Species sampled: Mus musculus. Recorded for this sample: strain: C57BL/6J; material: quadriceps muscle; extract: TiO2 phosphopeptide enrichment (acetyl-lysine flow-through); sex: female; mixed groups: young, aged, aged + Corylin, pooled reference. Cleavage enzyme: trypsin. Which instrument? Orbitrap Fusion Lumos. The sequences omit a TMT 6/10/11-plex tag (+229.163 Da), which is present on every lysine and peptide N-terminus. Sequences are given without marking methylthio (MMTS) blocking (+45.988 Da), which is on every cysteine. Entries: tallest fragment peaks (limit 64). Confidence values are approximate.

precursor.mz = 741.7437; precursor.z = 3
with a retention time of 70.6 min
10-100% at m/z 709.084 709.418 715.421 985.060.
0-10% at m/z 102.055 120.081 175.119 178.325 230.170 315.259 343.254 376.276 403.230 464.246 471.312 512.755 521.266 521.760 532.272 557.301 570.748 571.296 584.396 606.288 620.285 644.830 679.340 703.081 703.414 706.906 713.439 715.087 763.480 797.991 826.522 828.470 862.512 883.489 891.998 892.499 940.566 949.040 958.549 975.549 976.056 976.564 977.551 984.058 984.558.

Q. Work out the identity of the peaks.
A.
102.055,immonium E
175.119,y1
230.170,tag ion
315.259,a1
343.254,b1
403.230,y3
471.312,b2
532.272,y4
584.396,b3
706.906,y10-H3PO4²⁺
709.084,p-H3PO4³⁺
713.439,b4
826.522,b5
891.998,y13-H3PO4²⁺
892.499,y13-H3PO4²⁺ 13C
940.566,b6
958.549,y6-H3PO4

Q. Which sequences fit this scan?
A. IQLELNQVKS[+79.9663]EIDR - 99%

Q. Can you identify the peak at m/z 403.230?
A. Identity of m/z 403.230: y3 - the last 3 residues (IDR), charge 1+.